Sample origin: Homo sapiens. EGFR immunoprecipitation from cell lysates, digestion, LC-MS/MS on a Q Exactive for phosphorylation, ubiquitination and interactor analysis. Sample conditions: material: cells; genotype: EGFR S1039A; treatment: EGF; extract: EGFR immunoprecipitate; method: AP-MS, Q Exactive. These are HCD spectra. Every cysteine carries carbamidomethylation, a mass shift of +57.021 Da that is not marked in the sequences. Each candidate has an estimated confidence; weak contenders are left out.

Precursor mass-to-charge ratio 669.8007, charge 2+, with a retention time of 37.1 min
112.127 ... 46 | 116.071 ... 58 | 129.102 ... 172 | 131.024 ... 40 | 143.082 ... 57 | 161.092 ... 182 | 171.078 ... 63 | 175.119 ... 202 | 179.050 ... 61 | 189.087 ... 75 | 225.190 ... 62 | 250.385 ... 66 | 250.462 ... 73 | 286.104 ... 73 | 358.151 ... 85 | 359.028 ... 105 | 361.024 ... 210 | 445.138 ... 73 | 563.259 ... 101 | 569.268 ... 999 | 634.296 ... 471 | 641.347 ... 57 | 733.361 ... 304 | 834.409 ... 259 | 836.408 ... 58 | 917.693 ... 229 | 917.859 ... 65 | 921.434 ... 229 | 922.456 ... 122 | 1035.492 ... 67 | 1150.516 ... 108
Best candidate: TSN(deam)NSTVACIDR
Certainty: strong, 95%
PTMs: deamidation on N3
Molecular formula: C51H87N17O23S
Calculated mass: 1337.5881 Da
Mass error: -1.0 ppm
Bond coverage: 8 of 11
Organism: Homo sapiens
Order not fixed by the main ion series: T1-S2, C9-D11
Assigned peaks: y5 634.296 | y6 733.361 | y7 834.409 | y8 921.434 | y1 175.119 | a2 161.092 | y10 1150.516 | y4 563.259 | b2 189.087 | b3-H2O 286.104 | y9 1035.492 | b2-H2O 171.078